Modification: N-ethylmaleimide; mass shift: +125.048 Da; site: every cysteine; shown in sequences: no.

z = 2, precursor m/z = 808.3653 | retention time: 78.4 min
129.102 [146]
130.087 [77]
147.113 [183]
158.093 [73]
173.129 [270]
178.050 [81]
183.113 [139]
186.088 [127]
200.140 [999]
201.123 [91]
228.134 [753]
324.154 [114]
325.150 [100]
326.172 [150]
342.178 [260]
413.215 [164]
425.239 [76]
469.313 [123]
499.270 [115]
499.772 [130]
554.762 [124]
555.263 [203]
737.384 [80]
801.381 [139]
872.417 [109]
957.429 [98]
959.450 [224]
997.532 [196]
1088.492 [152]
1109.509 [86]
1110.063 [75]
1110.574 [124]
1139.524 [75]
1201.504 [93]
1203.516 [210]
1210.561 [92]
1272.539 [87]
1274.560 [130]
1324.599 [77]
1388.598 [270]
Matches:
1. NLNADESATM(diox)GAVYK [80%]
Neutral mass: 1614.716 Da
Peak labels: y1-H2O at 129.102, y1-NH3 at 130.087, y1 at 147.113, internal NA-CO at 158.093, internal NA at 186.088, a2 at 200.140, b2 at 228.134, b3-NH3 at 325.150, b3 at 342.178, b4 at 413.215, y7 at 801.381, y8 at 872.417, y9 at 959.450, y10 at 1088.492, y11 at 1203.516, y12 at 1274.560, y13 at 1388.598

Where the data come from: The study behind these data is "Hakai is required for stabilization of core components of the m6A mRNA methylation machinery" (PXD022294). The sample under study is from Drosophila melanogaster. Experimental condition: strain: S2R+; material: cells; genotype: control knockdown (lacZ dsRNA). The digest was prepared with trypsin. Spectra were acquired by HCD fragmentation; the instrument was Q Exactive Plus.